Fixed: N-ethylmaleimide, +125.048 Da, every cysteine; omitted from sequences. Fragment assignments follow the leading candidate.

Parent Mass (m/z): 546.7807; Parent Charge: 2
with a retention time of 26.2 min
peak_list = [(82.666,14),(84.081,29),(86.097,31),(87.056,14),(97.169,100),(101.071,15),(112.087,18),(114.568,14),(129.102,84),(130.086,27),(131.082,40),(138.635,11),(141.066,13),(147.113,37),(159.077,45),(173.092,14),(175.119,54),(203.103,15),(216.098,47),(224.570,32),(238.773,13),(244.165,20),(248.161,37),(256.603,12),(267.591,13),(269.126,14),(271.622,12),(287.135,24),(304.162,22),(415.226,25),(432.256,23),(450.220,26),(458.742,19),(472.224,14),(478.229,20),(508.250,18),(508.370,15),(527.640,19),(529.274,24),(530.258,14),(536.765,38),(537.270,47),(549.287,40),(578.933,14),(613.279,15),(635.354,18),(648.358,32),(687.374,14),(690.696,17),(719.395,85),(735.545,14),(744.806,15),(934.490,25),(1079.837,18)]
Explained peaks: y1 +K at 147.113, y2 +T at 248.161, y4 +SD at 450.220, y5 +V at 549.287, y6 +V at 648.358, y7 +A at 719.395, y9 +SQ at 934.490, b2 +GT at 159.077, y1-H2O at 129.102, y1-NH3 at 130.086, y8-H2O++ at 415.226, y9-H2O++ at 458.742, b2-H2O at 141.066, a2 at 131.082, internal SQA-H2O at 269.126, internal SQA at 287.135, immonium K-NH3 at 84.081, immonium Q at 101.071
Proposed peptide: GTSQAVVSDTK, probability 99%
Backbone bonds with an ion: 7 of 10
Order taken from the database: G1-T2, S3-Q4, S8-D9

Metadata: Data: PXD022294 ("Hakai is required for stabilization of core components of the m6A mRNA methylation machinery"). Sample origin: Drosophila melanogaster. Sample details: strain: S2R+; material: cells; genotype: control knockdown (lacZ dsRNA). Enzyme used for proteolysis: trypsin. Instrument: Q Exactive Plus (fragmentation by HCD).